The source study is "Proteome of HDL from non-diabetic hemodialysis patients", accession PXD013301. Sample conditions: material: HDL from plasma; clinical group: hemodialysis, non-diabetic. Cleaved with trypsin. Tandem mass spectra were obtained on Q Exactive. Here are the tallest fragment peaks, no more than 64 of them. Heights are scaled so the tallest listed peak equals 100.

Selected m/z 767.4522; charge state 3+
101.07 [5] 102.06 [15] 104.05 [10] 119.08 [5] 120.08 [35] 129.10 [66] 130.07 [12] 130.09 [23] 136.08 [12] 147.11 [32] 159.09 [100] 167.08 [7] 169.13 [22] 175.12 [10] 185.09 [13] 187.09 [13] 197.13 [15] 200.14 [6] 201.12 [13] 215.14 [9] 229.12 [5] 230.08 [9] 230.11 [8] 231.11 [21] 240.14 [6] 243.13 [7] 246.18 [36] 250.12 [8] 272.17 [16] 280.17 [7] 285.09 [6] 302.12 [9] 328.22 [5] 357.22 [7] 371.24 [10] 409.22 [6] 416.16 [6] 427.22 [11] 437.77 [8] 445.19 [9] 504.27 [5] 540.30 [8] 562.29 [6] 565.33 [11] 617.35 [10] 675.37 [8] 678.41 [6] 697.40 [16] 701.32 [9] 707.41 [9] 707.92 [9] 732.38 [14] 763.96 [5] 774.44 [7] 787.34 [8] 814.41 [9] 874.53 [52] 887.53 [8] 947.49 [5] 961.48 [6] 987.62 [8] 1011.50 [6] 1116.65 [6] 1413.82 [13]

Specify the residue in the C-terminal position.
Arginine (R)

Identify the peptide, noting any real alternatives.
VPSYTLILPSLELPVLH(cam)VPR
Reliability: 90%

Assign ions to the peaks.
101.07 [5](unknown) 102.06 [15](E immonium) 104.05 [10](unknown) 119.08 [5](unknown) 120.08 [35](unknown) 129.10 [66](unknown) 130.07 [12](unknown) 130.09 [23](unknown) 136.08 [12](Y immonium) 147.11 [32](unknown) 159.09 [100](unknown) 167.08 [7](unknown) 169.13 [22](a2) 175.12 [10](y1) 185.09 [13](unknown) 187.09 [13](unknown) 197.13 [15](b2) 200.14 [6](unknown) 201.12 [13](unknown) 215.14 [9](unknown) 229.12 [5](unknown) 230.08 [9](unknown) 230.11 [8](unknown) 231.11 [21](unknown) 240.14 [6](unknown) 243.13 [7](unknown) 246.18 [36](unknown) 250.12 [8](unknown) 272.17 [16](y2) 280.17 [7](unknown) 285.09 [6](unknown) 302.12 [9](unknown) 328.22 [5](int TLI) 357.22 [7](unknown) 371.24 [10](y3) 409.22 [6](unknown) 416.16 [6](unknown) 427.22 [11](int PSLE) 437.77 [8](y7++) 445.19 [9](unknown) 504.27 [5](unknown) 540.30 [8](int PSLEL) 562.29 [6](int PSYTL) 565.33 [11](y4) 617.35 [10](unknown) 675.37 [8](int PSYTLI) 678.41 [6](y5) 697.40 [16](unknown) 701.32 [9](unknown) 707.41 [9](y12++) 707.92 [9](unknown) 732.38 [14](unknown) 763.96 [5](y13++) 774.44 [7](b7) 787.34 [8](unknown) 814.41 [9](unknown) 874.53 [52](y7) 887.53 [8](b8) 947.49 [5](unknown) 961.48 [6](unknown) 987.62 [8](y8) 1011.50 [6](unknown) 1116.65 [6](y9) 1413.82 [13](y12)